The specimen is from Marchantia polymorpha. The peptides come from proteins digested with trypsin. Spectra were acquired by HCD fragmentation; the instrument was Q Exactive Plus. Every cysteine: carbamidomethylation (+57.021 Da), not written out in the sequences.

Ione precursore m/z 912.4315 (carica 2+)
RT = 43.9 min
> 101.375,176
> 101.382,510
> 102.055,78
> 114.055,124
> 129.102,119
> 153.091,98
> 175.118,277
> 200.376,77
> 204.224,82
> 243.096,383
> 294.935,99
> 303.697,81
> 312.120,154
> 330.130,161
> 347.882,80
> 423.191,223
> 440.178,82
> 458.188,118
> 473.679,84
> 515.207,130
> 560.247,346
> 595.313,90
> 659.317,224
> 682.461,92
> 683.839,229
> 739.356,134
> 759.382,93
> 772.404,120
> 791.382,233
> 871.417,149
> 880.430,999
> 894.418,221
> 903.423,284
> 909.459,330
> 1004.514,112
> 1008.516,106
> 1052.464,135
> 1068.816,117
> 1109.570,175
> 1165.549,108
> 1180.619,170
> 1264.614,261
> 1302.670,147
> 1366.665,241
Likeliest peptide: (+42.01)-AESQGEATVHIVHM(+15.99)EK (99%)
Modified residues: acetylation on the N-terminus and oxidation on M14
Calculated monoisotopic mass: 1822.8520 Da
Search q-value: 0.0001
Measured neutral mass: 1822.848 Da
Residues the ladder does not order: M14-K16
Fragment assignments:
- y3 +M(+15.99)EK, 423.191
- y4 +H, 560.247
- y5 +V, 659.317
- y6 +I, 772.404
- y7 +H, 909.459
- y8 +V, 1008.516
- y9 +T, 1109.570
- y10 +A, 1180.619
- y12 +GE, 1366.665
- y12(2+), 683.839
- y14(2+) +SQ, 791.382
- b1 +(+42.01)-A, 114.055
- b2 +E, 243.096
- b3 +S, 330.130
- b4 +Q, 458.188
- b5 +G, 515.207
- b10, 1052.464
- b11 +I, 1165.549
- b12 +V, 1264.614
- y1-H2O, 129.102
- y12-CH4SO, 1302.670
- y13-NH3(2+), 739.356
- b3-H2O, 312.120
- b4-H2O, 440.178
- precursor-CH4SO(2+), 880.430
- precursor-H2O(2+), 903.423
- imm(E), 102.055